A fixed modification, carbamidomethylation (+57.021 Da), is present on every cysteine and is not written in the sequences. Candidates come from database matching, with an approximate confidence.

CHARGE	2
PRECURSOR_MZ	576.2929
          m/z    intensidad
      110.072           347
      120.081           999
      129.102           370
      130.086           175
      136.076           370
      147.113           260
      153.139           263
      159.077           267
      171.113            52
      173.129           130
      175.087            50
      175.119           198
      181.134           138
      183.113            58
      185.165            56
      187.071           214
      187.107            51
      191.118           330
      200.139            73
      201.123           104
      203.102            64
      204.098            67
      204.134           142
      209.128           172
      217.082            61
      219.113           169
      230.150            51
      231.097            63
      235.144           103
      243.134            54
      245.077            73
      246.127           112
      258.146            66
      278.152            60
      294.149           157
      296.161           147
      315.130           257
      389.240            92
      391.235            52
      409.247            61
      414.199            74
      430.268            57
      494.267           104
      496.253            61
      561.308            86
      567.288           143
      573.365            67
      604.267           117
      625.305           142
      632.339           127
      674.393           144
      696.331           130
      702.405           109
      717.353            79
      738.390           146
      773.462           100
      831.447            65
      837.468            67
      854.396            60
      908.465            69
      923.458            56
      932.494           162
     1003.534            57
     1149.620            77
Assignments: 129.102 y1-H2O, 159.077 a2, 147.113 y1, 315.130 b3, 187.071 b2, 130.086 y1-NH3, 294.149 y2, 738.390 y6, 674.393 y6-CH4SO, 567.288 precursor-H2O^2+, 625.305 y5, 494.267 y4, 773.462 y7-CH4SO, 561.308 y5-CH4SO, 414.199 b4, 837.468 y7, 430.268 y4-CH4SO, 230.150 y2-CH4SO
Best hit: DAQVIMSIM(+15.99)K
Probability correct: 0.80
Could also be: DAQVIM(+15.99)SIMK (confidence 0.20)
These differ only in where the modification sits.

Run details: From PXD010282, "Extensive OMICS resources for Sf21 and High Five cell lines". Species in the dataset: Spodoptera frugiperda and Trichoplusia ni. Sample conditions: strain: Sf21; material: cells; extract: tryptic peptides, high pH reversed-phase prefractionated; method: MaxQuant Andromeda peak list, HCD FTMS. Proteins were digested with trypsin. Fragment peaks have been charge-reduced to 1+ wherever their charge could be determined.